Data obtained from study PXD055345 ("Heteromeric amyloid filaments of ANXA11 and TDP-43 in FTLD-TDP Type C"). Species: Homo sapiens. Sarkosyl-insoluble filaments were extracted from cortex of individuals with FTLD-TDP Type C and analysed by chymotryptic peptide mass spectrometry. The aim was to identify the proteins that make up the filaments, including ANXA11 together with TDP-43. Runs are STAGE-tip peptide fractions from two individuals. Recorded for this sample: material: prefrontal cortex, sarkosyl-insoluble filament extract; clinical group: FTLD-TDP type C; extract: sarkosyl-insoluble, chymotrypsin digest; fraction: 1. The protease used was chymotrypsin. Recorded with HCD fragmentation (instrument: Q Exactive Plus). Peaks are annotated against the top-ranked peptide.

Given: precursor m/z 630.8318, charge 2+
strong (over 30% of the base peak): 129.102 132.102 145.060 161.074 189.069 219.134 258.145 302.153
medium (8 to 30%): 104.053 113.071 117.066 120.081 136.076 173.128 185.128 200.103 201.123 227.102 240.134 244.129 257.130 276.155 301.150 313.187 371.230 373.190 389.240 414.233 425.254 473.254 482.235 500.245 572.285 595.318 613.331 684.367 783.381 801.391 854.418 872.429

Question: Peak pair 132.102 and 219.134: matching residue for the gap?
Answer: Gap of 87.032 observed, consistent with residue mass 87.032 for serine (S).

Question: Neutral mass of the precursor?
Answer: The m/z less the proton mass (1.00728), all multiplied by 2, is 1259.649 Da.

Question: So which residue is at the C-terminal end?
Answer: That is leucine or isoleucine (L/I).

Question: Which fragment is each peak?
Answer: 104.05: imm(M), 117.07: int GS-CO, 132.10: y1, 145.06: int GS, 161.07: a2, 185.13: int LA, 189.07: b2, 200.10: int AGA, 201.12: y2-H2O, 219.13: y2, 244.13: int AAT, 258.15: y3-H2O, 276.16: y3, 301.15: int GAAT, 302.15: b3, 313.19: int LAGA, 371.23: y4-H2O, 373.19: b4, 389.24: y4, 572.29: b7, 783.38: b10-H2O, 801.39: b10, 854.42: b11-H2O, 872.43: b11

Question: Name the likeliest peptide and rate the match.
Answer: GMLAGAATGAALGSL
P(correct): 99%
Other contenders: none

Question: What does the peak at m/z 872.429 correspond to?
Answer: m/z 872.429 = b11; the first 11 residues (GMLAGAATGAA), charge 1+.